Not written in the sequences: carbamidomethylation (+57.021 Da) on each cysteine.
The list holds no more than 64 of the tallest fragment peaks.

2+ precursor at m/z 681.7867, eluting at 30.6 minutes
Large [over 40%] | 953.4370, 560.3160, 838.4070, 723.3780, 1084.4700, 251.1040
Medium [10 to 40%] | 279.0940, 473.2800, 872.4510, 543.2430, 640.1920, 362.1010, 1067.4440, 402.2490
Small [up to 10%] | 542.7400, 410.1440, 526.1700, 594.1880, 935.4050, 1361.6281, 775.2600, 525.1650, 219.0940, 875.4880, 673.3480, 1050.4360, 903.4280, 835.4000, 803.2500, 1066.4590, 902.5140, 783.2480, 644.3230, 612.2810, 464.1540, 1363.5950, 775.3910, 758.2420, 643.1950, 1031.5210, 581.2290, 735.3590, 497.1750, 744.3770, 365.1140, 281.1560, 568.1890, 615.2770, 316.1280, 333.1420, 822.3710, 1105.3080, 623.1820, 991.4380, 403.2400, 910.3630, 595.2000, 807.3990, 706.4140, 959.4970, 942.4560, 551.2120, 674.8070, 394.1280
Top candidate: DYMDDYSANLR, 99%
Modifications: none
Calculated mass: 1361.5558 Da
Error: +2.2 ppm
Intensity explained: 72%
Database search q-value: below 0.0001
Observed mass: 1361.559 Da
What each peak is:
  953.4370 y8
  560.3160 y5
  838.4070 y7
  723.3780 y6
  1084.4700 y9
  251.1040 a2
  279.0940 b2
  473.2800 y4
  640.1920 b5
  362.1010 internal MDD
  1067.4440 y9-NH3
  402.2490 y3
  542.7400 y9++
  410.1440 b3
  775.2600 a6
  525.1650 b4
  803.2500 b6
  1066.4590 y9-H2O
  615.2770 y10-H2O++

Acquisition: Organism of origin: Flavobacterium johnsoniae. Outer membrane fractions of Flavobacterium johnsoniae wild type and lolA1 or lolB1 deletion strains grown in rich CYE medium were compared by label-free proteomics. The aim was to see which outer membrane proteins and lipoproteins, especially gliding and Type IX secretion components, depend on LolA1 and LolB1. Proteins were proteolysed with trypsin. Data were collected on timsTOF Pro.